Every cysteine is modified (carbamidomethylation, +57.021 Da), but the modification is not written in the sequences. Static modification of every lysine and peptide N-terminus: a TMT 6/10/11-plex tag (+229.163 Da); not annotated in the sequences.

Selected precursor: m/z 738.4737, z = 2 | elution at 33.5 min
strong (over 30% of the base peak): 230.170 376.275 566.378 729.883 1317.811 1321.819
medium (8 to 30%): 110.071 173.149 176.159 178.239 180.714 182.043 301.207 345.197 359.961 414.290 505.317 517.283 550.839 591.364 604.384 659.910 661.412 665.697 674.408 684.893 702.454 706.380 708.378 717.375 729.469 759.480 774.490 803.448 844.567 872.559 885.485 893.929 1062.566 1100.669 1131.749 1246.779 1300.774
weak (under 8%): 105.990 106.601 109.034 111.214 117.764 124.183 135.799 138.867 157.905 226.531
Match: DKGLVEK (very high)
PTMs: only the fixed ones
Elemental formula: C58[13C]12H121N12[15N]3O18
Calculated monoisotopic mass: 1474.9328 Da
Matched intensity: 42%
Bond coverage: 6 of 6
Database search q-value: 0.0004
Precursor neutral mass: 1474.933 Da
Stretches of unproven order: none
Peak labels:
m/z 230.17: whole tag
m/z 345.20: b1
m/z 376.28: y1
m/z 505.32: y2
m/z 550.84: b6++
m/z 566.38: y6++
m/z 604.38: y3
m/z 702.45: b2
m/z 729.47: precursor-H2O++
m/z 759.48: b3
m/z 774.49: y5
m/z 844.57: a4
m/z 872.56: b4
m/z 1100.67: b6
m/z 1131.75: y6

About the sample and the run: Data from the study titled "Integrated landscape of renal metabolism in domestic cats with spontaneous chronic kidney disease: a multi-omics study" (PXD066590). The sample was prepared from Felis catus. The sample: material: kidney cortex. The digest was prepared with trypsin. What were the spectra measured on? Orbitrap Fusion Lumos.